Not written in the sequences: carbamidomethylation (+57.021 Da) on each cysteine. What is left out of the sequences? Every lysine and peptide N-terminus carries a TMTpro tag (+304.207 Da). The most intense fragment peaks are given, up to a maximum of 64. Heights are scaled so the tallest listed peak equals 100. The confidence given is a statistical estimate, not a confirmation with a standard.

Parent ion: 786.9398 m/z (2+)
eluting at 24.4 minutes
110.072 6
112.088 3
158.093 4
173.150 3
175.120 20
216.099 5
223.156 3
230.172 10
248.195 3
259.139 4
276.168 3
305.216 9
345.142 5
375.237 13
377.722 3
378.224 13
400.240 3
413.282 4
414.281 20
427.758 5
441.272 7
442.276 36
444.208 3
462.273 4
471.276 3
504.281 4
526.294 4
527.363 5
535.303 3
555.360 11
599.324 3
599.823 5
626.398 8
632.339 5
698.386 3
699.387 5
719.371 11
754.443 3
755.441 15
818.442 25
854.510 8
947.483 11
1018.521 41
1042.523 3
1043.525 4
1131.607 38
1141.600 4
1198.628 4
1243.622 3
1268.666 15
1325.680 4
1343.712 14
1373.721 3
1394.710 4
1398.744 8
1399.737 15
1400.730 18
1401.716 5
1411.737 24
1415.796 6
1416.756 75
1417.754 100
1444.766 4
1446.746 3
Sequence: HIAEVSQEVTR, probability 99%
Cleavages seen: 10 of 10; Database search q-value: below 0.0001; From protein: Syntaxin-binding protein 1 (Stxbp1, O08599); Species: Mus musculus; Precursor neutral mass: 1571.865 Da
Peaks accounted for: 110.07 (imm. H) | 112.09 (imm. R-NH3) | 158.09 (y1-NH3) | 175.12 (y1) | 216.10 (int(SQ)) | 259.14 (y2-NH3) | 276.17 (y2) | 305.22 (whole tag) | 345.14 (int(SQE)) | 375.24 (y3) | 414.28 (a1) | 427.76 (b5++) | 442.28 (b1) | 444.21 (int(EVSQ)) | 462.27 (b6-H2O++) | 471.28 (b6++) | 504.28 (y4) | 526.29 (b7-H2O++) | 527.36 (a2) | 535.30 (b7++) | 555.36 (b2) | 599.82 (b8++) | 626.40 (b3) | 632.34 (y5) | 719.37 (y6) | 755.44 (b4) | 818.44 (y7) | 854.51 (b5) | 947.48 (y8) | 1018.52 (y9) | 1131.61 (y10)

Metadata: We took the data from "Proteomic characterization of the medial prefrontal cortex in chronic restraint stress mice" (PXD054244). The sample was sourced from Mus musculus. The sample: material: medial prefrontal cortex. Digest: trypsin. These spectra were measured on Orbitrap Fusion Lumos.